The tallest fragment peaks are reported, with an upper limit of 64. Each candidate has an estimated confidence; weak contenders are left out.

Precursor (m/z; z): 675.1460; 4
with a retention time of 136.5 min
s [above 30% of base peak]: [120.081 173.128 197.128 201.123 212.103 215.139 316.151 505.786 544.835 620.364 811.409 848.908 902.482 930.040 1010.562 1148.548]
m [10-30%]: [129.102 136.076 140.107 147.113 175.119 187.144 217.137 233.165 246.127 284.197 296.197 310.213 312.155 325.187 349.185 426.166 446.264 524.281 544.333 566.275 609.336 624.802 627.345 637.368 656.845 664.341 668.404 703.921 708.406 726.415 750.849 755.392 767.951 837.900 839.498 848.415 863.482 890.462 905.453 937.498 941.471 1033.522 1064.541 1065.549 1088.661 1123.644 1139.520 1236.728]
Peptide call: VTIAQGGVLPNIQAVLLPK[Propionyl]KTESHK, 0.20 / VTIAQGGVLPNIQAVLLPKK[Propionyl]TESHK, 0.15
Neutral mass: 2696.555 Da
Peak assignments for the first candidate: 173.13: a2; 1010.56: y8; 930.04: y16^2; 201.12: b2; 505.79: y8^2; 620.36: y16^3; 767.95: y13^2; 703.92: y12^2; 726.42: b8; 129.10: y1-18; 1123.64: y9; 325.19: LPN internal; 310.21: VLP internal; 284.20: AVL internal; 1236.73: y10; 839.50: b9; 296.20: b3-18; 147.11: y1; 708.41: b8-18; 609.34: b7-18; 668.40: y11^2; 627.35: b7; 524.28: PNIQA internal

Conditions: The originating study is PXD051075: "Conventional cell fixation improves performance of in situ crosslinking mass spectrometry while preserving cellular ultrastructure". The study covers Escherichia coli and Homo sapiens. Sample details: strain: A549; material: cells; treatment: no fixation; dose: 1 mM labeling reagent; time: 30 min labeling; medium: Ham's F-12K with 10% FBS. Protease: trypsin. Data were collected with HCD fragmentation on Orbitrap Eclipse.